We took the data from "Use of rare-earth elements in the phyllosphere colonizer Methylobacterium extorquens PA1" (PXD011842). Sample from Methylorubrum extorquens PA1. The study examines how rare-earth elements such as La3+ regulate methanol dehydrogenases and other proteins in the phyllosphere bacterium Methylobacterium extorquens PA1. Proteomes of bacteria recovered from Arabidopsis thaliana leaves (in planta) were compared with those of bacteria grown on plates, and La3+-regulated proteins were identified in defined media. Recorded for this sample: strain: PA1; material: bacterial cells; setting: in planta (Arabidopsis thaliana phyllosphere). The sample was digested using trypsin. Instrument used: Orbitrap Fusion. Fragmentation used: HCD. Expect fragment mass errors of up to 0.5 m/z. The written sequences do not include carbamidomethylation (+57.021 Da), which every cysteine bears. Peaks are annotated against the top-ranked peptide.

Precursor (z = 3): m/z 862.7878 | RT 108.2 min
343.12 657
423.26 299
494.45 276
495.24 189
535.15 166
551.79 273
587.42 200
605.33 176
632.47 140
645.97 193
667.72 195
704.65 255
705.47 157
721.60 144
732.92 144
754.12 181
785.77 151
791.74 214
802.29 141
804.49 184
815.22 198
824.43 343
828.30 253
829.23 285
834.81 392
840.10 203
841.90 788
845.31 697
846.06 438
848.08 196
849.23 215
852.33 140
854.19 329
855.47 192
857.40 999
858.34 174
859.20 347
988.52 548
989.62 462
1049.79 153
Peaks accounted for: 343.12 [y3 +PAR], 804.49 [y7], 988.52 [y9 +PS], 829.23 [y15++], 605.33 [b6]
Likeliest peptide: ADLAAYVPELTIIDLPSFQADPAR (prob. 0.90)
Mods: none; Formula: C118H184N28O37; Precursor error: +1.5 ppm; Bond coverage: 5 of 23; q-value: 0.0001; Organism: Methylorubrum extorquens